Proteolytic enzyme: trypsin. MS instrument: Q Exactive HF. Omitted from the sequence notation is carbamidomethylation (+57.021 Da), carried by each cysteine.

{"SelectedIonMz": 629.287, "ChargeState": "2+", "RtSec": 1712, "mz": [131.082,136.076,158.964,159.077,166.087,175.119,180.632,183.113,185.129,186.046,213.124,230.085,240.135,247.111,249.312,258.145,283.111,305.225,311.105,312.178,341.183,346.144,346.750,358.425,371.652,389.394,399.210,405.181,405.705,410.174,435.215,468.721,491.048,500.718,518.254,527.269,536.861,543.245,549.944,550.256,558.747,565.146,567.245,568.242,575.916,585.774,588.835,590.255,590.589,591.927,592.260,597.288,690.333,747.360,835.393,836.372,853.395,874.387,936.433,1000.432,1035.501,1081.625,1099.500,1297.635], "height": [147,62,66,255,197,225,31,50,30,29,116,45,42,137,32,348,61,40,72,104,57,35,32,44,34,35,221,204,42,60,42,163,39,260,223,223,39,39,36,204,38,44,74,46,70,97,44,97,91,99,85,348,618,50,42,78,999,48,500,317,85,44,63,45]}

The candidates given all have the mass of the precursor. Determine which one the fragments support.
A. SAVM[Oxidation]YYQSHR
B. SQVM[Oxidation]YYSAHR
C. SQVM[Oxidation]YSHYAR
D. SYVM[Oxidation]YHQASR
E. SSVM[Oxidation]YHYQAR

Choose A, SAVM[Oxidation]YYQSHR. Looking at matched b and y ions, we get 15 for A, 3 for B, 2 for C, 2 for D and 2 for E.

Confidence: confident, 99%
Explained peaks: 175.119 is y_1 +R | 312.178 is y_2 +H | 399.210 is y_3 +S | 527.269 is y_4 +Q | 690.333 is y_5 +Y | 853.395 is y_6 +Y | 1000.432 is y_7 +M[Oxidation] | 500.718 is y_7++ | 1099.500 is y_8 +V | 550.256 is y_8++ | 585.774 is y_9++ +A | 159.077 is b_2 +SA | 258.145 is b_3 +V | 405.181 is b_4 +M[Oxidation] | 568.242 is b_5 +Y | 835.393 is y_6-H2O | 836.372 is y_6-NH3 | 936.433 is y_7-CH4SO | 468.721 is y_7-CH4SO++ | 1035.501 is y_8-CH4SO | 518.254 is y_8-CH4SO++ | 240.135 is b_3-H2O | 341.183 is b_4-CH4SO | 131.082 is a_2 | 597.288 is prec-CH4SO++ | 247.111 is int VM[Oxidation] | 283.111 is int M[Oxidation]Y-CO | 311.105 is int M[Oxidation]Y | 410.174 is int VM[Oxidation]Y | 136.076 is immonium Y